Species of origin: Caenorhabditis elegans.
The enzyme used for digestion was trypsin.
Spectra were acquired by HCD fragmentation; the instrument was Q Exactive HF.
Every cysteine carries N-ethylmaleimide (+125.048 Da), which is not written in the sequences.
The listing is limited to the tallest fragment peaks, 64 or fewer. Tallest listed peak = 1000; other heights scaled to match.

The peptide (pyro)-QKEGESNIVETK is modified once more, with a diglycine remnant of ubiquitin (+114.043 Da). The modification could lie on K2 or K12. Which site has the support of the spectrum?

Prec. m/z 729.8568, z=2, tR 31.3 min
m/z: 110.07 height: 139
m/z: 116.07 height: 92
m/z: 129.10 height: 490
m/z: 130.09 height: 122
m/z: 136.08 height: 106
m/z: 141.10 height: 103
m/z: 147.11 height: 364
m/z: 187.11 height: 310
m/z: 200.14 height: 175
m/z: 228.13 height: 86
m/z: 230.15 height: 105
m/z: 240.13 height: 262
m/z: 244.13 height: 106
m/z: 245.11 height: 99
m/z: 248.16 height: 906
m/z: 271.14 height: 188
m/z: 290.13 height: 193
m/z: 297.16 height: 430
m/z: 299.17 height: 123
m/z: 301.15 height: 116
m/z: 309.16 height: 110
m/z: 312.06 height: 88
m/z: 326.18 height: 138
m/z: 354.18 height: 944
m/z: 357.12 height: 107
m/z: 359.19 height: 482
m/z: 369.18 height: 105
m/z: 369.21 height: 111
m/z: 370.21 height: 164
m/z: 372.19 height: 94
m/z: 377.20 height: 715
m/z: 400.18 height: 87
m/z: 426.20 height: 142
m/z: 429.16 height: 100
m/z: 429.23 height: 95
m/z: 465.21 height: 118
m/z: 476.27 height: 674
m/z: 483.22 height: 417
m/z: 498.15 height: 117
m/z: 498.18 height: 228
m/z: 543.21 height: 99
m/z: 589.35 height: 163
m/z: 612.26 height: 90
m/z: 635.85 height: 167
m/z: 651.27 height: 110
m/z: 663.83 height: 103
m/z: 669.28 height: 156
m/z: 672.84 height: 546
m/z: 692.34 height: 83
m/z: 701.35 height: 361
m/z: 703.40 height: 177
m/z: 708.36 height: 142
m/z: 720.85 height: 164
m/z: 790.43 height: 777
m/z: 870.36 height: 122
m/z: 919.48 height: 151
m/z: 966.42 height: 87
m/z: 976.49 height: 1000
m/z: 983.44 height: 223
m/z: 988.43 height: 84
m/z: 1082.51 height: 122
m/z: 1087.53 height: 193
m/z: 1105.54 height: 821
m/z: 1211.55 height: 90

K2 carries the modification: (pyro)-QK(gg)EGESNIVETK. K2, not K12, is consistent with y(2) at 248.16, b(2) at 354.18 and y(9) at 976.49.

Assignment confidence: 0.99
Peak annotations: 976.49 is y(9) | 354.18 is b(2) | 248.16 is y(2) | 1105.54 is y(10) | 790.43 is y(7) | 377.20 is y(3) | 476.27 is y(4) | 129.10 is y(1)-H2O | 359.19 is y(3)-H2O | 483.22 is b(3) | 147.11 is y(1) | 983.44 is b(8) | 1087.53 is y(10)-H2O | 703.40 is y(6) | 200.14 is int(NI-CO) | 720.85 is precursor-H2O++ | 589.35 is y(5) | 669.28 is b(5) | 919.48 is y(8) | 326.18 is a(2) | 1082.51 is b(9) | 870.36 is b(7) | 130.09 is y(1)-NH3 | 465.21 is b(3)-H2O | 651.27 is b(5)-H2O | 230.15 is y(2)-H2O | 372.19 is int(K(gg)E) | 1211.55 is b(10) | 966.42 is b(8)-NH3 | 228.13 is int(NI)